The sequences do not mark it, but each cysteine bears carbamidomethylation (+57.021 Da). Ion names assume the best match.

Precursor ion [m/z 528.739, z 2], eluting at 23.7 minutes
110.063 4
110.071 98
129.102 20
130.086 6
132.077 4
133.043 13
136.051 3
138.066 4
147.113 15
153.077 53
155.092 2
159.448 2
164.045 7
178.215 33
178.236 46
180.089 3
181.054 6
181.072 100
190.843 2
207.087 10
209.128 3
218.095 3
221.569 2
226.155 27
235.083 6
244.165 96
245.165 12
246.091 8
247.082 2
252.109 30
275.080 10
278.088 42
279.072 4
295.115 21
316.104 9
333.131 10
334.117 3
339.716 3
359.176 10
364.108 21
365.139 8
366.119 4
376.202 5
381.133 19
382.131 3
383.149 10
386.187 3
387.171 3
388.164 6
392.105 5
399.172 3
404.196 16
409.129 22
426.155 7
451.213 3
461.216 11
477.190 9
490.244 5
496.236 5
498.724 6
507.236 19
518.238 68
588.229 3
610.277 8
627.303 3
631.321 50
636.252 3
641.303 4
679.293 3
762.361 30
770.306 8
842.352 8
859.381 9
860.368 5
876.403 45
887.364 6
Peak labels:
147.11: y1 +K
244.17: y2 +P
404.20: y3 +C
461.22: y4 +G
518.24: y5 +G
631.32: y6 +L
762.36: y7 +M
876.40: y8 +N
181.07: b1 +[+43.0058]-H
295.12: b2 +N
426.16: b3 +M
129.10: y1-H2O
130.09: y1-NH3
226.16: y2-H2O
386.19: y3-H2O
387.17: y3-NH3
859.38: y8-NH3
278.09: b2-NH3
409.13: b3-NH3
636.25: b6-NH3
153.08: a1
218.10: int NM-CO
246.09: int NM
275.08: int GGC
359.18: int NML
388.16: int LGGC
110.07: immonium H
133.04: immonium C(cam)
Peptide matches:
1) [+43.0058]-HNMLGGCPK, probability 90%
Modifications: carbamylation on the N-terminus
Protein match: Glutathione S-transferase class-mu 26 kDa isozyme (P08515)
Taxon: Schistosoma japonicum
Observed mass: 1055.463 Da
Stretches of unproven order: none

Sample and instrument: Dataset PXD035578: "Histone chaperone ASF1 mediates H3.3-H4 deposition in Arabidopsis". Biological source: Arabidopsis thaliana. The sample: strain: Col-0; method: IP-MS, 140 min gradient, Orbitrap. Proteins were cut into peptides with trypsin. MS2 fragmentation method: HCD.